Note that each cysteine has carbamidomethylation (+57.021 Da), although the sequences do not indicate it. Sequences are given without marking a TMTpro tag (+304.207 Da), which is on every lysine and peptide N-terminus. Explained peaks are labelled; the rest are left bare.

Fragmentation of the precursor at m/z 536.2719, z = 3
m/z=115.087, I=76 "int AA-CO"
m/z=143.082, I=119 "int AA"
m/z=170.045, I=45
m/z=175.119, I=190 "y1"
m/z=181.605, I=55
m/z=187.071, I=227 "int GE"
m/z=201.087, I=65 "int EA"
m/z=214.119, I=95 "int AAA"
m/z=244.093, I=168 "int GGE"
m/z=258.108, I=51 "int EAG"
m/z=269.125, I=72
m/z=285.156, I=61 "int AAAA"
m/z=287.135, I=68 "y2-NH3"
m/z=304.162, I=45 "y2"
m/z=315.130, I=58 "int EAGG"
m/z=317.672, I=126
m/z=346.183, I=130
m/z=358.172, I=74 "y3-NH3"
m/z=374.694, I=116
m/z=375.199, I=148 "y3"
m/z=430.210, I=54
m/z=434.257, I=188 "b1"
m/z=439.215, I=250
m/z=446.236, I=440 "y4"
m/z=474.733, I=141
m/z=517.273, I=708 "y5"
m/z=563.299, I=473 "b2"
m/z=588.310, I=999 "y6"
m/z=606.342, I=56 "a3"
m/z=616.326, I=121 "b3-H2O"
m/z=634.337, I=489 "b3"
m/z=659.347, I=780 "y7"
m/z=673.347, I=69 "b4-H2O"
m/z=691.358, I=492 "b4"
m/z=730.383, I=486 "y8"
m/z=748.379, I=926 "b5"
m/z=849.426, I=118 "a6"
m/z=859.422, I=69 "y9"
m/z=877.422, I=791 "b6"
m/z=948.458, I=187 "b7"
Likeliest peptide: EEAGGEAAAAAAER - high
Calculated monoisotopic mass: 1605.7919 Da | Matched intensity: 90% | Protein match: AT-rich interactive domain-containing protein 1A (Arid1a, A2BH40) | Species: Mus musculus | Measured neutral mass: 1605.794 Da | Residues whose order the peaks leave open: none

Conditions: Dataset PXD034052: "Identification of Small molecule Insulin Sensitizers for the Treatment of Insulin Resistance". Derived from Mus musculus. Experimental condition: multiplex: pooled TMTpro-16plex channels of mixed experimental conditions. Proteins were cut into peptides with trypsin. Instrument = Orbitrap Eclipse; fragmentation = HCD.